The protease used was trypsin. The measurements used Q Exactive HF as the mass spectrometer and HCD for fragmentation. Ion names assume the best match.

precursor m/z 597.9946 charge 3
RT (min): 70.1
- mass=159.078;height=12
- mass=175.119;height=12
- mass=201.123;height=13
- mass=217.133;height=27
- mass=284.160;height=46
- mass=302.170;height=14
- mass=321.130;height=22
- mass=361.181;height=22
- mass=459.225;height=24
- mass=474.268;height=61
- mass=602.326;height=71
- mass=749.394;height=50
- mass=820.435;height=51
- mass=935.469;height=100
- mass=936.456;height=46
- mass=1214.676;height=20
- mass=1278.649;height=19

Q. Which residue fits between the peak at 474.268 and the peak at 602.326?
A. That is a gap of 128.058, so it matches glutamine (Q) (residue mass 128.059).

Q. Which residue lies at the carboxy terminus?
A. R (arginine).

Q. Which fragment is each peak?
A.
| m/z | ion |
|---|---|
| 175.119 | y1 +R |
| 361.181 | y2 +E[+57.0215] |
| 474.268 | y3 +L |
| 602.326 | y4 +Q |
| 749.394 | y5 +F |
| 820.435 | y6 +A |
| 935.469 | y7 +D |
| 1278.649 | y10 +PFV |
| 302.170 | b3 +LTS |
| 459.225 | y7-H2O 2+ |
| 284.160 | b3-H2O |
| 201.123 | int. SL |

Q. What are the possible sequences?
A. LTSLVPFVDAFQLE[+57.0215]R
Certainty: highly likely

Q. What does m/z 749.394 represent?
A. The identity of the m/z 749.394 peak is y5: the last 5 residues (FQLER), charge 1+.